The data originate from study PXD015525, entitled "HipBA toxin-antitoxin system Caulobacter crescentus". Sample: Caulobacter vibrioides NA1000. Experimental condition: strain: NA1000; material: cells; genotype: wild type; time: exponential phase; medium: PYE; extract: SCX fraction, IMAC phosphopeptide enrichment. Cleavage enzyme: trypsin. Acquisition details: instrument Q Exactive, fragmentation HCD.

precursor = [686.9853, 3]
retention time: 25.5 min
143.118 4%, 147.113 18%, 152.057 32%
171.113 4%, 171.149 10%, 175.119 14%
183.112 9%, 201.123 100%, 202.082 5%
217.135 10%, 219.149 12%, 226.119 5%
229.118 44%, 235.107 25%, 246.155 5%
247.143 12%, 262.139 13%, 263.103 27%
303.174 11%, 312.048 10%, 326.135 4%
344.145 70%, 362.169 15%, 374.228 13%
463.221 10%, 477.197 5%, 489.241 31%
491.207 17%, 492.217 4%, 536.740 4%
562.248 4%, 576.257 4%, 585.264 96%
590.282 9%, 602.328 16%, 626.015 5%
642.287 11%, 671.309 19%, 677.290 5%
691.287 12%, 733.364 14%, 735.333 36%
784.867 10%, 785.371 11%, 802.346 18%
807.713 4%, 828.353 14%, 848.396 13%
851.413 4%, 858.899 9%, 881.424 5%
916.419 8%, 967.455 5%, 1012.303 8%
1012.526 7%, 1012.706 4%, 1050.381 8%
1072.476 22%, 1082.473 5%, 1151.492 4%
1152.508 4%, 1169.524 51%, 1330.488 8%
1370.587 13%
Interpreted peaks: 147.113 y1; 201.123 a2; 202.082 internal SN; 219.149 internal FV-CO; 229.118 b2; 235.107 internal DF-CO; 247.143 internal FV; 262.139 y2; 263.103 internal DF; 326.135 b3-H2O; 344.145 b3; 362.169 internal DFV; 463.221 a4; 491.207 b4; 536.740 y10²⁺; 562.248 y6; 576.257 y11-H2O²⁺; 585.264 y11²⁺; 590.282 b5; 642.287 y12²⁺; 677.290 y13-NH3²⁺; 691.287 y7; 735.333 y14²⁺; 784.867 y15²⁺; 785.371 y15²⁺ iso1; 828.353 y8; 1072.476 y10; 1151.492 y11-H2O; 1152.508 y11-NH3; 1169.524 y11; 1370.587 y13
Proposed peptide: DLDFVVSNPPFHEGGGEDK
ID confidence: 0.99
Mods: none | Chemical formula: C91H131N23O32 | Monoisotopic mass: 2057.9330 Da | Protein match: 16S rRNA m(2)G 1207 methyltransferase RsmC (CCNA_01914, A0A0H3C929) | Order not shown by the fragments: D1-L2, P10-F11, G14-E17